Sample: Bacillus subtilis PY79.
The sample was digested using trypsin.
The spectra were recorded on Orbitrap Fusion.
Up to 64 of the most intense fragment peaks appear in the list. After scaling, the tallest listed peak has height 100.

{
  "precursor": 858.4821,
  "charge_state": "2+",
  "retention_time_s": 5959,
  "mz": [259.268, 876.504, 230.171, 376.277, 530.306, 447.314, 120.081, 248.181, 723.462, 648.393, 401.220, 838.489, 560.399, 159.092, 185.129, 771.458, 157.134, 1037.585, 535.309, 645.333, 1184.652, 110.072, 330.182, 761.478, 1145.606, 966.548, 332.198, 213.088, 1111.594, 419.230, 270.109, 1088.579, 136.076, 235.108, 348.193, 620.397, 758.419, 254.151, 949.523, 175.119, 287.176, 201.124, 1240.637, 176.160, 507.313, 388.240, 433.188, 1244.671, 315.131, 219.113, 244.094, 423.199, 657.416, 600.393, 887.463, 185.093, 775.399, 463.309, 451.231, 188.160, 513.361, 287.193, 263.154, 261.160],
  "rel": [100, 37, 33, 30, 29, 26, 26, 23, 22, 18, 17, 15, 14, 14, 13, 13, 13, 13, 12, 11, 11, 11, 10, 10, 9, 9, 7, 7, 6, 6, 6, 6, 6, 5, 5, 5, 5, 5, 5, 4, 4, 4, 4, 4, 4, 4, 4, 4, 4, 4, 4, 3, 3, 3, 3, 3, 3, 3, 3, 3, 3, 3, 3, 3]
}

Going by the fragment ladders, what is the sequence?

The 2+ precursor at m/z 858.4821 corresponds to a neutral mass of 1714.950 Da.

y ladder from the C-terminus, baseline water + proton = 19.018:
y1 376.277: +357.259 = K(+229.16)
y2 447.314: +71.037 = A
y3 560.399: +113.085 = L/I
y4 723.462: +163.063 = Y
y5 838.489: +115.027 = D
y6 966.548: +128.059 = Q
y7 1037.585: +71.037 = A
y8 1184.652: +147.067 = F
Mass difference, last y ion to MH+: 531.30 = an unresolved gap

b-ion series, N-terminus onward, starting at 1.007 (a proton):
b2 185.129: +184.122 = a mass that would fit A + L/I
b3 332.198: +147.069 = F
b4 419.230: +87.032 = S

b 419.230 plus y 1184.652 differs from the neutral mass plus two protons by 113.08 = L/I

Partial sequence: <gap 184.122>FSLFAQDYLAK[TMT6plex]. Any L could be I.

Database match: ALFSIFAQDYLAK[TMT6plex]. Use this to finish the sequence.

AL weighs 184.121, for the gap of 184.122.
Total: 1714.950 Da calculated, 1714.950 Da from the precursor.

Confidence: confident, 99%
Explained peaks: 376.277 y1 +K[TMT6plex]; 447.314 y2 +A; 560.399 y3 +L; 723.462 y4 +Y; 838.489 y5 +D; 966.548 y6 +Q; 1037.585 y7 +A; 1184.652 y8 +F; 185.129 b2 +AL; 332.198 b3 +F; 419.230 b4 +S; 949.523 y6-NH3; 401.220 b4-H2O; 157.134 a2; 315.131 internal AQD; 330.182 internal LFS-H2O; 348.193 internal LFS; 120.081 imm(F); 136.076 imm(Y); 230.171 whole tag